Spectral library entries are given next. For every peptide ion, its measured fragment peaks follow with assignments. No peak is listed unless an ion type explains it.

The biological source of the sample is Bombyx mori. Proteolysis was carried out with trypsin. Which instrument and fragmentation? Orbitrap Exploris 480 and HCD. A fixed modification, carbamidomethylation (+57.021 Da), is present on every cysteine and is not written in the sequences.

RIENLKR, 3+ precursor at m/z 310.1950
101.107[6] "imm(K)"
102.055[55] "imm(E)"
112.087[19] "imm(R-NH3)"
143.597[6] "y2-NH3^2"
157.110[12] "y1-H2O"
158.093[9] "y1-NH3"
175.119[100] "y1"
208.654[16] "y3^2"
242.199[22] "a2"
257.161[7] "y4-NH3^2"
270.193[48] "b2"
286.188[11] "y2-NH3"
303.215[64] "y2"
304.520[16] "parent-NH3^3"
371.246[12] "a3"
399.235[41] "b3"
416.303[31] "y3"
496.257[5] "b4-NH3"
513.277[37] "b4"
530.342[11] "y4"
659.375[6] "y5"
Probability: 0.95

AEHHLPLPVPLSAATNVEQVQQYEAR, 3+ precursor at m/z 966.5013
211.145[62] "internal-LP"
216.098[10] "internal-TN"
246.156[23] "y2"
280.167[20] "internal-PLS-H2O"
298.177[16] "internal-PLS"
375.203[19] "y3"
447.212[11] "a4"
448.245[16] "b8^2"
475.205[28] "b4"
497.778[24] "b9^2"
538.266[18] "y4"
546.308[14] "b10^2"
560.296[13] "a5"
588.292[75] "b5"
602.849[12] "b11^2"
637.362[12] "b12-H2O^2"
646.367[12] "b12^2"
666.319[21] "y5"
672.878[24] "b13-H2O^2"
717.408[16] "b14^2"
758.917[13] "b15-H2O^2"
794.378[57] "y6"
798.429[45] "b7"
824.950[16] "b16^2"
874.470[11] "b17^2"
893.454[37] "y7"
943.484[11] "y17-H2O^2"
952.472[11] "y17^2"
994.551[98] "b9"
1021.513[43] "y8"
1133.533[11] "y9-NH3"
1150.552[100] "y9"
1204.693[12] "b11"
1249.631[35] "y10"
1363.670[37] "y11"
1433.796[10] "b14"
1464.709[40] "y12"
1535.746[19] "y13"
1693.821[12] "y15"
Probability: 0.99

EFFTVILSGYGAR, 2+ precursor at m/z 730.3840
158.093[3] "y1-NH3"
175.119[8] "y1"
249.124[25] "a2"
259.105[45] "b2-H2O"
277.119[15] "b2"
296.198[4] "internal-TVI-H2O"
314.208[7] "internal-TVI"
406.179[3] "b3-H2O"
424.187[3] "b3"
507.225[11] "b4-H2O"
523.263[10] "y5"
606.294[5] "b5-H2O"
610.294[21] "y6"
723.380[26] "y7"
836.465[40] "y8"
935.532[12] "y9"
976.516[100] "b9-H2O"
1036.585[15] "y10"
1183.649[10] "y11"
Probability: 0.99

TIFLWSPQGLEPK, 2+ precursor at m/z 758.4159
159.092[20] "imm(W)"
187.145[100] "a2"
215.140[84] "b2"
226.119[8] "internal-PQ"
226.154[3] "y2-H2O"
233.166[26] "internal-IF-CO"
244.166[25] "y2"
246.125[2] "internal-WS-CO"
261.161[17] "internal-IF"
274.119[4] "internal-WS"
283.140[5] "internal-PQG"
300.170[8] "internal-LW"
344.200[3] "b3-H2O"
355.200[13] "y3-H2O"
362.208[58] "b3"
373.209[6] "y3"
384.717[2] "y7^2"
475.293[5] "b4"
486.297[2] "y4"
525.267[20] "internal-PQGLE"
534.273[4] "internal-FLWS"
543.317[13] "y5"
661.374[3] "b5"
748.399[3] "b6"
750.423[3] "y7-H2O"
768.426[65] "y7"
837.451[5] "y8-H2O"
855.458[56] "y8"
1023.524[4] "y9-H2O"
1041.540[61] "y9"
1154.626[19] "y10"
1301.687[16] "y11"
Probability: 0.99

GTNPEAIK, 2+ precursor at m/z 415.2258
87.056[67] "imm(N)"
102.055[4] "imm(E)"
129.102[30] "y1-H2O"
130.086[18] "y1-NH3"
131.082[60] "a2"
141.066[42] "b2-H2O"
147.113[36] "y1"
159.077[38] "b2"
184.109[3] "internal-NP-CO"
188.103[2] "internal-TN-CO"
198.088[8] "internal-TN-H2O"
199.109[3] "internal-PE-CO"
212.103[9] "internal-NP"
216.099[6] "internal-TN"
227.102[14] "internal-PE"
255.109[12] "b3-H2O"
256.092[4] "b3-NH3"
260.198[11] "y2"
270.162[2] "y5-H2O^2"
273.120[2] "b3"
279.169[24] "y5^2"
298.139[38] "internal-PEA"
327.681[2] "y6-NH3^2"
331.235[26] "y3"
336.191[3] "y6^2"
341.147[5] "internal-NPE"
406.220[5] "parent-H2O^2"
411.226[15] "internal-PEAI"
412.182[23] "internal-NPEA"
442.266[4] "y4-H2O"
460.276[12] "y4"
539.318[2] "y5-H2O"
557.331[100] "y5"
654.349[9] "y6-NH3"
671.375[44] "y6"
Probability: 0.99